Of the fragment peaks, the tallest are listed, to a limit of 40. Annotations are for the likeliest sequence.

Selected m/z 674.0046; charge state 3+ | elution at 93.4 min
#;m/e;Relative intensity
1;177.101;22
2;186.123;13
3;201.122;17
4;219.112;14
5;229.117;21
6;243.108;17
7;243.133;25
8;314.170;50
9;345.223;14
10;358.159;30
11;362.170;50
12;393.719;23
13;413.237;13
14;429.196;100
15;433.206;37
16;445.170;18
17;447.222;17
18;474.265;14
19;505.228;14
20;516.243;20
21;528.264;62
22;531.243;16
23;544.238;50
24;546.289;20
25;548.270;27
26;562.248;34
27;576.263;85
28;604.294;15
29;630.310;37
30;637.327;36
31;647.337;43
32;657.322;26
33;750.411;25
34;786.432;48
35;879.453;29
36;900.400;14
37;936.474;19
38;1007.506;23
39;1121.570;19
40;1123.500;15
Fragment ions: 345.223 y3, 474.265 y4, 637.327 y5, 750.411 y6, 879.453 y7, 1007.506 y8, 243.108 b2, 900.400 b8
Leading candidate: (+57.02)-GQVLNSDELQELYEGLR, probability 0.35

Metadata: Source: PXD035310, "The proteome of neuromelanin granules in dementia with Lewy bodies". Sample organism: Homo sapiens. Proteins were proteolysed with trypsin. Tandem mass spectra were obtained on Orbitrap Fusion Lumos by means of HCD fragmentation.